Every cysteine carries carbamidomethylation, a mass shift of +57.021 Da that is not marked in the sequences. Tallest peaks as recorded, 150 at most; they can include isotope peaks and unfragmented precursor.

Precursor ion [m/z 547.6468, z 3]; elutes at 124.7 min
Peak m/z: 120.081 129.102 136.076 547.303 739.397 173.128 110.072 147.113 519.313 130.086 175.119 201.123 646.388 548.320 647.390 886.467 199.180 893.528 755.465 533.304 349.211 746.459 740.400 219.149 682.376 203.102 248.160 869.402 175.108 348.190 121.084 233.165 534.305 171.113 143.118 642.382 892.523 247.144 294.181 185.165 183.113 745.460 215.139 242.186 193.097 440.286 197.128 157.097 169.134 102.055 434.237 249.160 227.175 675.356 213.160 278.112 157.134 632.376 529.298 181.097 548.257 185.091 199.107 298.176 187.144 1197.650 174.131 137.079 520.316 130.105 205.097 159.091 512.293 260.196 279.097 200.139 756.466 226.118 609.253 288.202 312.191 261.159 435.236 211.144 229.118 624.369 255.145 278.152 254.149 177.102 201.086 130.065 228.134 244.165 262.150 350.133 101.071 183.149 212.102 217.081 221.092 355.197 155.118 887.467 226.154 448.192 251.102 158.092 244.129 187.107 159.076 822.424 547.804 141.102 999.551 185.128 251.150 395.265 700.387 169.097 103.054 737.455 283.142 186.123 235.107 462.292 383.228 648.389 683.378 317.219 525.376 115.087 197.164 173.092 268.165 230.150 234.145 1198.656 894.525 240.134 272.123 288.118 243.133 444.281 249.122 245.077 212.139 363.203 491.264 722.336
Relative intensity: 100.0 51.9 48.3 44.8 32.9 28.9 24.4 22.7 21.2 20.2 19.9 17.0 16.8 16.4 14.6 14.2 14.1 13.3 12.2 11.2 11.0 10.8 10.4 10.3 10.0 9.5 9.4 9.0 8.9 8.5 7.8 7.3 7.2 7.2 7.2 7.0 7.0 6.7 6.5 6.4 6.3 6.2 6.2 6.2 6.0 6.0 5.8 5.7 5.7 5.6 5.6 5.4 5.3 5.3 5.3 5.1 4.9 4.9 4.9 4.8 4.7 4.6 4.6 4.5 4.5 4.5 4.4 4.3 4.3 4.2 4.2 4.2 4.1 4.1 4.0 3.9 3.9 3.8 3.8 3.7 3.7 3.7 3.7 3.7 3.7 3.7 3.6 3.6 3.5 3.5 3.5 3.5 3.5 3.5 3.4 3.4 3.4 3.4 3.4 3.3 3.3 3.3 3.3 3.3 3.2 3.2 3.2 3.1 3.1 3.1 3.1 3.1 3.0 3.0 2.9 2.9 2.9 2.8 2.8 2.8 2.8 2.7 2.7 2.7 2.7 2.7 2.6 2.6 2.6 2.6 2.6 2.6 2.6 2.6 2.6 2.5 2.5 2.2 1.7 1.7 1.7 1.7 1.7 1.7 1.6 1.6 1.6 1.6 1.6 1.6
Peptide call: TTLKPTLFGYGLTTK
Certainty: 0.99
Chemical formula: C77H125N17O22; Theoretical neutral mass: 1639.9185 Da; Intensity explained: 43%; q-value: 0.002; Observed mass: 1639.919 Da; Specificity: one end was not made by the enzyme
Assigned peaks: 147.11 y1, 248.16 y2, 349.21 y3, 175.11 y3^2+, 462.29 y4, 519.31 y5, 682.38 y6, 739.40 y7, 886.47 y8, 999.55 y9, 1197.65 y11, 203.10 b2, 444.28 b4, 642.38 b6, 755.47 b7, 129.10 y1-H2O, 130.09 y1-NH3, 230.15 y2-H2O, 185.09 b2-H2O, 298.18 b3-H2O, 624.37 b6-H2O, 737.46 b7-H2O, 278.11 int GYG, 294.18 int PTL-H2O, 312.19 int PTL, 440.29 int TLKP, 120.08 immonium F, 136.08 immonium Y, 121.08 immonium F M+1, 130.11 y1-H2O M+1, 137.08 immonium Y M+1, 520.32 y5 M+1, 683.38 y6 M+1, 740.40 y7 M+1, 756.47 b7 M+1, 887.47 y8 M+1, 1198.66 y11 M+1

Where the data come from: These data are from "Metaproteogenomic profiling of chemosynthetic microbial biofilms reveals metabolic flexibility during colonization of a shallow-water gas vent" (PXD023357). Sample details: organism: microbial mat metagenome (Epsilon- and Gammaproteobacteria); material: filamentous microbial biofilm; setting: shallow-water marine gas vent, about 3 m depth; extract: total protein, Laemmli buffer and urea, in-gel trypsin digest; method: label-free nanoLC-MS/MS, C18, Q Exactive HF, data-dependent acquisition. The protease here was trypsin.